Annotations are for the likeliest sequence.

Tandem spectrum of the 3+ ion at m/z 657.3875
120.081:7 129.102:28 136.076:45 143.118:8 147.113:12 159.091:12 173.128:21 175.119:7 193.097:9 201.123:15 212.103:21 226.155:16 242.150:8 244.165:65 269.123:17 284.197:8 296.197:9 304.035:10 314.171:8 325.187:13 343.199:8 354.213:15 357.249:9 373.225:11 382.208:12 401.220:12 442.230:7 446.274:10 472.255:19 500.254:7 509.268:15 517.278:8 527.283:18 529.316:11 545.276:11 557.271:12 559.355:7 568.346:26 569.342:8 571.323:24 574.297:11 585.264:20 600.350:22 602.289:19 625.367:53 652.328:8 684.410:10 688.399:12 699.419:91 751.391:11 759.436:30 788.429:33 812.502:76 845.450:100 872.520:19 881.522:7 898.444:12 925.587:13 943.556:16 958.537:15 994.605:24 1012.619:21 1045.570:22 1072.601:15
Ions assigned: 147.113 is y_1 +K, 244.165 is y_2 +P, 357.249 is y_3 +L, 568.346 is y_5 +PN, 625.367 is y_6 +G, 788.429 is y_7 +Y, 845.450 is y_8 +G, 958.537 is y_9 +L, 1045.570 is y_10 +S, 226.155 is b_2 +KP, 373.225 is b_3 +F, 529.316 is b_5 +GV, 600.350 is b_6 +A, 699.419 is b_7 +V, 812.502 is b_8 +I, 925.587 is b_9 +L, 1012.619 is b_10 +S, 129.102 is y_1-H2O, 994.605 is b_10-H2O, 173.128 is internal-LS-CO, 201.123 is internal-LS, 212.103 is internal-PN, 269.123 is internal-GPN, 284.197 is internal-AVI, 325.187 is internal-PNL, 382.208 is internal-GPNL, 401.220 is internal-PFGV, 472.255 is internal-PFGVA, 571.323 is internal-PFGVAV, 120.081 is Imm-F, 136.076 is Imm-Y
Plausible peptides:
1. KPFGVAVILSLGYGPNLPK, probability 99%
Elemental formula: C95H152N22O23
Monoisotopic mass: 1969.1401 Da
Protein: Nitroreducatase family protein (HCBAA847_0825, A0AAI8MM00)
Location: 168-186
Neutral mass: 1969.141 Da
Order not shown by the fragments: K1-P2, G4-V5, P15-N16
Likely co-fragmented peptide: GAIEAIAELAISR, 2+, precursor 657.38. Ions: 175.119 is y_1, 242.150 is b_3, 442.230 is b_5, 446.274 is y_4, 559.355 is y_5, 688.399 is y_6, 759.436 is y_7, 872.520 is y_8, 943.556 is y_9, 1072.601 is y_10

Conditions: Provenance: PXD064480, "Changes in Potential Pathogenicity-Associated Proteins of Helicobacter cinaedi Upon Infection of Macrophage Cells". The sample was prepared from Helicobacter cinaedi CCUG 18818 = ATCC BAA-847. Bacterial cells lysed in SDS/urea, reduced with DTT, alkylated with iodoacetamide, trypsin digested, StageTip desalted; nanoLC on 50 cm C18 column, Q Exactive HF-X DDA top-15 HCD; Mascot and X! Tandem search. Sample conditions: strain: ATCC BAA-847. Peptides were produced with trypsin as the protease.